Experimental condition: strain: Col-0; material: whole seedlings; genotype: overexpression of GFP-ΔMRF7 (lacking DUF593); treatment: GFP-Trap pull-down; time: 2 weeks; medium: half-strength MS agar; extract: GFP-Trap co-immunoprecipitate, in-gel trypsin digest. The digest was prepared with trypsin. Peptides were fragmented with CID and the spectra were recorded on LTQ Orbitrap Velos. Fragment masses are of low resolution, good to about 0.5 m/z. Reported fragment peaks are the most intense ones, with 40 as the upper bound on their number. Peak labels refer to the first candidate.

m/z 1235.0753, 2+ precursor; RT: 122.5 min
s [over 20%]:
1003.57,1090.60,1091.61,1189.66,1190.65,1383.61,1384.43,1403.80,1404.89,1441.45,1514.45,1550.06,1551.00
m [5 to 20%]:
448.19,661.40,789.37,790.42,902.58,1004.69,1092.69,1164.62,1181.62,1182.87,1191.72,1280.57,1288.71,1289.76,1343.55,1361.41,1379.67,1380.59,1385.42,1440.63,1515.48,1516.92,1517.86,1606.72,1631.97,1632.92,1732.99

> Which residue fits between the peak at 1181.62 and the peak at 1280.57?
They sit 98.95 apart, and that matches valine (V) (residue mass 99.07).

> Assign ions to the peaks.
- b5 or y3, 448.19
- y5, 661.40
- y6, 789.37
- y6 M+1, 790.42
- y7, 902.58
- y8, 1003.57
- y8 M+1, 1004.69
- y9, 1090.60
- y9 M+1, 1091.61
- b12, 1181.62
- y10, 1189.66
- y10 M+1, 1190.65
- b13, 1280.57
- y11, 1288.71
- y11 M+1, 1289.76
- b14, 1379.67
- b14 M+1, 1380.59
- y12, 1403.80
- y12 M+1, 1404.89
- y13, 1516.92
- y13 M+1, 1517.86
- y14, 1631.97
- y14 M+1, 1632.92
- y15, 1732.99

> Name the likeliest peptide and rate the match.
1. SGESSDSSTDLDVVSTIQNVWDK 99%

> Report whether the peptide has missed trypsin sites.
There are none.

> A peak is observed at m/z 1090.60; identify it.
The peak at m/z 1090.60 is assigned to y9, which represents the last 9 residues (STIQNVWDK), charge 1+.

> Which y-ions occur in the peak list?
y5, y6, y7, y8, y9, y10, y11, y12, y13, y14 and y15.

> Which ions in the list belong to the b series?
b12, b13 and b14.